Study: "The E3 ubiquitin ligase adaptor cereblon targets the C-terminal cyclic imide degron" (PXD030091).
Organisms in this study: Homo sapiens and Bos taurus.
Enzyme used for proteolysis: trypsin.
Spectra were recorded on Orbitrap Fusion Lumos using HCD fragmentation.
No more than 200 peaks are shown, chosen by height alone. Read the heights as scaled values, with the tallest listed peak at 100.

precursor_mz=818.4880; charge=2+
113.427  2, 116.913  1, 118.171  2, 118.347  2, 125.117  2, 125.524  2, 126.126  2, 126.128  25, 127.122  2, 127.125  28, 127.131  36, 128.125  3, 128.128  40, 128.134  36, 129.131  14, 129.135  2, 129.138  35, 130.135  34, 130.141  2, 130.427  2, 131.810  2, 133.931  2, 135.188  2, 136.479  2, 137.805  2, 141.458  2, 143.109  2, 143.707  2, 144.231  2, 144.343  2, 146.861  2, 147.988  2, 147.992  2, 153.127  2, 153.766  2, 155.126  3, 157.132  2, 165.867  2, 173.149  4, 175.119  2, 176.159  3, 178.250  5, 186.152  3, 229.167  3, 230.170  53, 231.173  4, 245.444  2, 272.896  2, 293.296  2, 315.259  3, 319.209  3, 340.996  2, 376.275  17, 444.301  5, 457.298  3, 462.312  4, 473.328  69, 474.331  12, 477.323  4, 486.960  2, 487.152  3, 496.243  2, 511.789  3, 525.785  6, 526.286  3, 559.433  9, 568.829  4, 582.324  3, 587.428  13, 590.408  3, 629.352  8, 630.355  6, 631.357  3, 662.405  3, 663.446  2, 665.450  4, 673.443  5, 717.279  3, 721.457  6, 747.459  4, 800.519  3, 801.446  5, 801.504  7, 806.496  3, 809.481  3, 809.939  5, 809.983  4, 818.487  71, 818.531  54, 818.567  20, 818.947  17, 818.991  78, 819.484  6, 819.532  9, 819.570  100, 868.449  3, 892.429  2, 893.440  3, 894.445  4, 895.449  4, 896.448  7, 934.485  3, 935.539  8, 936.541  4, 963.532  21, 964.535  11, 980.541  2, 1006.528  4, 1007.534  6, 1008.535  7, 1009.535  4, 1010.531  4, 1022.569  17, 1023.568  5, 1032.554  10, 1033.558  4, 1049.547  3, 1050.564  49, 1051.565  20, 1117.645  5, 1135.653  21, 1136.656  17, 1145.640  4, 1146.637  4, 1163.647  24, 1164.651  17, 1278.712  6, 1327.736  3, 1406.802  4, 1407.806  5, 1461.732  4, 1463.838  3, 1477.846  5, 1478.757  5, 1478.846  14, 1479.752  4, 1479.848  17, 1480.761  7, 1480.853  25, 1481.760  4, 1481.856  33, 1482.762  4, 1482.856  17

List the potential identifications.
[TMT6plex]-K[TMT6plex]C[Carbamidomethyl]SESIPK[TMT6plex] (prob. 98%)

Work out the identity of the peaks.
376.275 y1, 473.328 y2, 673.443 y4, 1049.547 y7, 587.428 b1, 747.459 b2, 963.532 b4, 1050.564 b5, 525.785 b5^2+, 1163.647 b6, 582.324 b6^2+, 1032.554 b5-H2O, 1145.640 b6-H2O, 559.433 a1, 806.496 a3, 935.539 a4, 1022.569 a5, 1135.653 a6, 809.481 precursor-H2O^2+, 818.487 precursor^2+, 230.170 whole tag, 126.126 reporter ion, 126.128 reporter ion, 127.122 reporter ion, 127.125 reporter ion, 127.131 reporter ion, 128.125 reporter ion, 128.128 reporter ion, 128.134 reporter ion, 129.131 reporter ion, 129.135 reporter ion, 129.138 reporter ion, 130.135 reporter ion, 130.141 reporter ion, 231.173 whole tag M+1, 474.331 y2 M+1, 526.286 b5^2+ M+1, 809.983 precursor-H2O^2+ M+1, 936.541 a4 M+1, 964.535 b4 M+1, 1023.568 a5 M+1, 1033.558 b5-H2O M+1, 1051.565 b5 M+1, 1136.656 a6 M+1, 1146.637 b6-H2O M+1, 1164.651 b6 M+1

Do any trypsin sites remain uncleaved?
1, located after K1.